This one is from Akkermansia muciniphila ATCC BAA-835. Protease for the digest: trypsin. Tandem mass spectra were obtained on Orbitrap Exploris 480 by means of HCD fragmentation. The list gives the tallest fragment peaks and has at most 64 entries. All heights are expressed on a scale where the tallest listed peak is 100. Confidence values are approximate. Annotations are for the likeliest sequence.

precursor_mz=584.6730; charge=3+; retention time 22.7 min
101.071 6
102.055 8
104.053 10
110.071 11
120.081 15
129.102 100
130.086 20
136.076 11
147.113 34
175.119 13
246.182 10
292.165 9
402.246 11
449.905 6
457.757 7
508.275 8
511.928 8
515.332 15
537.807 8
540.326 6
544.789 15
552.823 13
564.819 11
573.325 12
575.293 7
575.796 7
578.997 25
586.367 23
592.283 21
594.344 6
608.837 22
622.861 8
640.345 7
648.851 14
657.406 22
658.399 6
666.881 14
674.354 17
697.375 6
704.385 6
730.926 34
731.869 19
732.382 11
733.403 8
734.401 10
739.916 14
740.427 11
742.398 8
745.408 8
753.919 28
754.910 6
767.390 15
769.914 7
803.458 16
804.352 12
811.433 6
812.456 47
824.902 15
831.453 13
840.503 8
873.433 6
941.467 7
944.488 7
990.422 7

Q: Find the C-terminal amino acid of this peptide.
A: Residue: lysine (K).

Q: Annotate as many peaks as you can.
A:
mz,ion
147.113,y1 +K
246.182,y2 +V
552.823,y9++
666.881,y11++ +LD
730.926,y12++ +K
812.456,y13++ +Y
292.165,b2 +KY
648.851,b10++
697.375,b11++ +P
753.919,b12++ +L
803.458,b13++ +V
129.102,y1-H2O
130.086,y1-NH3
402.246,b3-H2O
515.332,b4-H2O
745.408,b12-NH3++
578.997,prec-NH3+++
102.055,imm. E
136.076,imm. Y

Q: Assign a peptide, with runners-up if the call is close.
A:
1) KYKLDVERYTPLVK (firm)

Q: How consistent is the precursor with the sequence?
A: With a calculated m/z of 584.6733, the error comes to -0.6 ppm.

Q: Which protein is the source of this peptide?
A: Efflux transporter, RND family, MFP subunit (Amuc_2041, B2UP80), residues 123 to 136.

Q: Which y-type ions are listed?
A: y1, y2, y9, y11, y12 and y13.

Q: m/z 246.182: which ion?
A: m/z 246.182 is y2: the last 2 residues (VK), charge 1+.